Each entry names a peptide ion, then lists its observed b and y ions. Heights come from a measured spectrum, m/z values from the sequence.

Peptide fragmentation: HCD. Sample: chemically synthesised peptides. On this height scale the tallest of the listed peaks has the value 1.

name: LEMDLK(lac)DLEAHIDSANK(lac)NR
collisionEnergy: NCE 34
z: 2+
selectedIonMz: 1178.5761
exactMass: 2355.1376
Mz: [175.119, 243.134, 289.162, 489.201, 489.278, 563.784, 602.285, 603.321, 674.358, 720.365, 761.390, 876.417, 877.419, 877.937, 917.428, 989.501, 1126.560, 1197.597, 1326.640, 1367.651, 1439.724, 1554.751, 1754.867, 1982.978]
ab: [0.341, 0.622, 0.107, 0.392, 0.089, 0.044, 0.099, 0.108, 0.112, 0.040, 1.000, 0.603, 0.232, 0.048, 0.121, 0.439, 0.615, 0.639, 0.444, 0.069, 0.294, 0.437, 0.169, 0.042]
assignment: ["y1", "b2", "y2", "b4", "y3", "y9^2", "b5", "y4", "y5", "y12^2", "y6", "y7", "b15^2", "y14^2", "b7", "y8", "y9", "y10", "y11", "b11", "y12", "y13", "y14", "y16"]

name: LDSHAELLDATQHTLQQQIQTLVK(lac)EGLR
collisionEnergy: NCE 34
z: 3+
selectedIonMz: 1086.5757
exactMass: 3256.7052
Mz: [175.119, 345.224, 453.209, 474.267, 524.246, 653.289, 766.373, 773.452, 879.457, 886.536, 951.471, 987.583, 1015.500, 1065.521, 1115.642, 1228.726, 1356.785]
ab: [1.000, 0.291, 0.179, 0.161, 0.210, 0.218, 0.260, 0.260, 0.205, 0.194, 0.210, 0.215, 0.216, 0.659, 0.359, 0.430, 0.202]
assignment: ["y1", "y3", "b4", "y4", "b5", "b6", "b7", "y6", "b8", "y7", "b17^2", "y8", "b18^2", "b10", "y9", "y10", "y11"]

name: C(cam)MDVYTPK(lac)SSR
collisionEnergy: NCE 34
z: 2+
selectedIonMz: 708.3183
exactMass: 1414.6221
Mz: [175.119, 262.151, 323.680, 349.183, 549.299, 646.352, 747.400, 910.463, 1009.531, 1124.558, 1255.599]
ab: [0.139, 0.027, 0.016, 0.046, 0.021, 0.553, 0.449, 1.000, 0.344, 0.740, 0.049]
assignment: ["y1", "y2", "y5^2", "y3", "y4", "y5", "y6", "y7", "y8", "y9", "y10"]

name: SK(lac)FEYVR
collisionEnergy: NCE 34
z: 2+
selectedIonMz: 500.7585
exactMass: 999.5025
Mz: [175.119, 274.187, 288.155, 435.224, 437.251, 457.243, 566.293, 713.362, 913.478]
ab: [0.209, 0.038, 0.163, 0.035, 0.150, 0.031, 0.242, 1.000, 0.028]
assignment: ["y1", "y2", "b2", "b3", "y3", "y6^2", "y4", "y5", "y6"]

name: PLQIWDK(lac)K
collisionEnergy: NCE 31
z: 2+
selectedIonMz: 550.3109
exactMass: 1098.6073
Mz: [147.113, 211.144, 324.671, 339.203, 347.229, 381.213, 452.287, 462.256, 501.785, 638.366, 648.335, 753.393, 761.419, 889.478, 1002.562]
ab: [0.379, 0.979, 0.011, 0.927, 1.000, 0.084, 0.292, 0.349, 0.100, 0.036, 0.678, 0.070, 0.956, 0.542, 0.357]
assignment: ["y1", "b2", "y4^2", "b3", "y2", "y5^2", "b4", "y3", "y7^2", "b5", "y4", "b6", "y5", "y6", "y7"]

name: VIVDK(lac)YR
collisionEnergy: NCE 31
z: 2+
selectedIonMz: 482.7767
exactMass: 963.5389
Mz: [175.119, 213.160, 312.228, 327.166, 338.182, 376.701, 427.255, 433.243, 538.298, 627.371, 653.325, 752.394, 790.435, 865.478]
ab: [0.070, 0.325, 0.008, 0.003, 0.039, 0.029, 0.003, 0.005, 0.178, 0.002, 0.301, 1.000, 0.001, 0.103]
assignment: ["y1", "b2", "b3", "y4^2", "y2", "y5^2", "b4", "y6^2", "y3", "b5", "y4", "y5", "b6", "y6"]

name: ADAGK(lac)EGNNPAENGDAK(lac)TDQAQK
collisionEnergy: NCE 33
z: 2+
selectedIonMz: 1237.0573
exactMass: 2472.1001
Mz: [147.113, 258.108, 275.171, 315.130, 346.208, 474.267, 515.246, 589.294, 644.289, 690.342, 815.353, 890.458, 929.396, 961.495, 1076.522, 1133.543, 1247.586, 1376.629, 1447.666, 1544.719]
ab: [0.124, 0.163, 0.217, 0.245, 0.255, 0.489, 0.410, 0.489, 0.224, 0.800, 0.160, 0.662, 0.306, 0.657, 0.131, 0.579, 0.587, 0.335, 0.264, 1.000]
assignment: ["y1", "b3", "y2", "b4", "y3", "y4", "b5", "y5", "b6", "y6", "b8", "y7", "b9", "y8", "y9", "y10", "y11", "y12", "y13", "y14"]